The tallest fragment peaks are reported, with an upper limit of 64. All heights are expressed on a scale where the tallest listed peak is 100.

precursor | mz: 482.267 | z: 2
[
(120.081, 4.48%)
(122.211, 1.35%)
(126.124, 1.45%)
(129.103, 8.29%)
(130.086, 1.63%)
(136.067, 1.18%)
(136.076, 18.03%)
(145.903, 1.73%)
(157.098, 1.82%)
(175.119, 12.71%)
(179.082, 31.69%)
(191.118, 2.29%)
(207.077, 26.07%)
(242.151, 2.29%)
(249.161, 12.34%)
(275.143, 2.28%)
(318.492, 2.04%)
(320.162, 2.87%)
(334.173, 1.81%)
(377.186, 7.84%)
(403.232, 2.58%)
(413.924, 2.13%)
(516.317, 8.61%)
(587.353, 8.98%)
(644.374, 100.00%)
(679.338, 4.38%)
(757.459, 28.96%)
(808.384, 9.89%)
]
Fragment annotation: y1 at 175.119, y3 at 403.232, y4 at 516.317, y5 at 587.353, y6 at 644.374, y7 at 757.459, b1 at 207.077, b2 at 320.162, b3 at 377.186, a1 at 179.082, internal IGA at 242.151, immonium Y at 136.076
Best match: (carb)-YIGAILDR
Conf.: 0.90
Other contenders: none
Mods: carbamylation on the N-terminus
Calculated monoisotopic mass: 962.5185 Da
Share of listed intensity explained: 81%
Neutral mass: 962.519 Da

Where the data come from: Organisms in this study: Spodoptera frugiperda and Trichoplusia ni. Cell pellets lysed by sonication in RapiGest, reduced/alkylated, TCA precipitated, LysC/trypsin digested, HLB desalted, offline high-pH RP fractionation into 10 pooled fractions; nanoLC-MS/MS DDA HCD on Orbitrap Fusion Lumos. Conditions of this sample: strain: High Five; material: cells; extract: tryptic peptides, high pH reversed-phase prefractionated; method: MaxQuant Andromeda peak list, HCD FTMS. Protein cleavage by trypsin. Multiply charged fragments may be listed at their singly charged m/z, since the data were charge-deconvoluted.